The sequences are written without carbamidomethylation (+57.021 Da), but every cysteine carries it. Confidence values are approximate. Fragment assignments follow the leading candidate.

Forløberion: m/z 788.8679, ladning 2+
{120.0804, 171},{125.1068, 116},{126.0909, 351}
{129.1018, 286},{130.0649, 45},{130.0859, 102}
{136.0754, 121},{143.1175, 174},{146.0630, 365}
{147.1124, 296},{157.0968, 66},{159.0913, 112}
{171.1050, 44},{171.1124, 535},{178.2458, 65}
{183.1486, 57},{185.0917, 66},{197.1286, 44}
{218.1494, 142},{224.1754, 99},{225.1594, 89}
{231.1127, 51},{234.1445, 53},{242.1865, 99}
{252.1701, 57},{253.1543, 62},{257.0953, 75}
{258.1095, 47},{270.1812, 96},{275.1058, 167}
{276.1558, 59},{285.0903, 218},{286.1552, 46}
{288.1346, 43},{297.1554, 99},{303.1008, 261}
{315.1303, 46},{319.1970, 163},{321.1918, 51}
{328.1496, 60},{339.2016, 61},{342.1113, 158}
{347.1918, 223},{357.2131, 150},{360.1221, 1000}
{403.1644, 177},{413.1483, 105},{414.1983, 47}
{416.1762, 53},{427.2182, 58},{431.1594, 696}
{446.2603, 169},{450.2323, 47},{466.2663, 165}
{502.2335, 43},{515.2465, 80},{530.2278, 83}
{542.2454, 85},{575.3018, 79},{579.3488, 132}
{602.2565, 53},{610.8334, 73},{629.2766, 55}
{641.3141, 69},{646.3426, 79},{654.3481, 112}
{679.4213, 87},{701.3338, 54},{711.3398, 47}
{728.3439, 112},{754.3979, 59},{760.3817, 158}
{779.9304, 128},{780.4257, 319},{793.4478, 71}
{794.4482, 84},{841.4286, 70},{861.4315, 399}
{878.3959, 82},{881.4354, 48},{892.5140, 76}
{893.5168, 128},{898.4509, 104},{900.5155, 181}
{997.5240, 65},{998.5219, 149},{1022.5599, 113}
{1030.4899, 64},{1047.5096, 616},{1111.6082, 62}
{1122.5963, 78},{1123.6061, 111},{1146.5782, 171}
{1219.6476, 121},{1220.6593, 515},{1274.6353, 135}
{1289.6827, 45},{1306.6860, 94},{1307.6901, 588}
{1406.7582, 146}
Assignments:
  147.1124 y1 +K
  276.1558 y2 +E
  347.1918 y3 +A
  446.2603 y4 +V
  575.3018 y5 +E
  646.3426 y6 +A
  760.3817 y7 +N
  861.4315 y8 +T
  1047.5096 y9 +W
  1146.5782 y10 +V
  1274.6353 y12 +GA
  303.1008 b2 +(ac)-ME
  360.1221 b3 +G
  431.1594 b4 +A
  530.2278 b5 +V
  129.1018 y1-H2O
  130.0859 y1-NH3
  1030.4899 y9-NH3
  285.0903 b2-H2O
  342.1113 b3-H2O
  413.1483 b4-H2O
  146.0630 a1
  275.1058 a2
  403.1644 a4
  502.2335 a5
  143.1175 int. AV-CO
  171.1124 int. AV
  258.1095 int. EGA
  286.1552 int. VW
  288.1346 int. WT
  315.1303 int. NAE
  414.1983 int. NAEV
  416.1762 int. TNAE
  159.0913 imm. W
Possible identities:
1. (ac)-MEGAVWTNAEVAEK, 0.60

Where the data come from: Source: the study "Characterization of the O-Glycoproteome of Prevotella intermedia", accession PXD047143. Sample species: Prevotella intermedia ATCC 25611 = DSM 20706. Conditions of this sample: strain: ATCC 25611. Protease used: trypsin. The experiment used Orbitrap Fusion Lumos as its mass spectrometer.